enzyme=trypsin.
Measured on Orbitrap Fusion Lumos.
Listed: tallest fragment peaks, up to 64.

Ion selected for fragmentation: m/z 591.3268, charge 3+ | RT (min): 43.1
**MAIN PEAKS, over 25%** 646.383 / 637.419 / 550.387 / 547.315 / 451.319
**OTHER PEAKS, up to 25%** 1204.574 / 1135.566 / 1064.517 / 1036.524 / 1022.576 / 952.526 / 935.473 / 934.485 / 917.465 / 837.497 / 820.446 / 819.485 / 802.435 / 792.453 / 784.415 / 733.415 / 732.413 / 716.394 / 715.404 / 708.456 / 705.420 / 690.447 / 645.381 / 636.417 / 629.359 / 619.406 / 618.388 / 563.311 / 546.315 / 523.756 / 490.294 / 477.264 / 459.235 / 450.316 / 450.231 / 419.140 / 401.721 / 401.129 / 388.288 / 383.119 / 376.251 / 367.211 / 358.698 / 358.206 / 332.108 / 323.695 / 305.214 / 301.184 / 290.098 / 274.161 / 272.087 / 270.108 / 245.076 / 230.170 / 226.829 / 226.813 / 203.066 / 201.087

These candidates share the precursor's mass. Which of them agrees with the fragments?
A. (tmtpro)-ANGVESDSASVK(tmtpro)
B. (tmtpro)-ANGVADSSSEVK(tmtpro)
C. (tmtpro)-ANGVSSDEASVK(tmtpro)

Option: C; peptide: (tmtpro)-ANGVSSDEASVK(tmtpro).

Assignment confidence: confident, 99%
Peaks accounted for: 451.319 y1+; 550.387 y2+; 637.419 y3+; 708.456 y4+; 837.497 y5+; 952.526 y6+; 376.251 b1+; 490.294 b2+; 547.315 b3+; 646.383 b4+; 733.415 b5+; 820.446 b6+; 935.473 b7+; 1064.517 b8+; 619.406 y3-H2O+; 690.447 y4-H2O+; 819.485 y5-H2O+; 629.359 b4-NH3+; 715.404 b5-H2O+; 716.394 b5-NH3+; 802.435 b6-H2O+; 917.465 b7-H2O+; 1204.574 b10-H2O+; 618.388 a4+; 705.420 a5+; 792.453 a6+; 1036.524 a8+; 201.087 internal EA; 203.066 internal SD; 245.076 internal DE; 272.087 internal SSD-H2O; 290.098 internal SSD; 332.108 internal SDE; 419.140 internal SSDE; 305.214 whole tag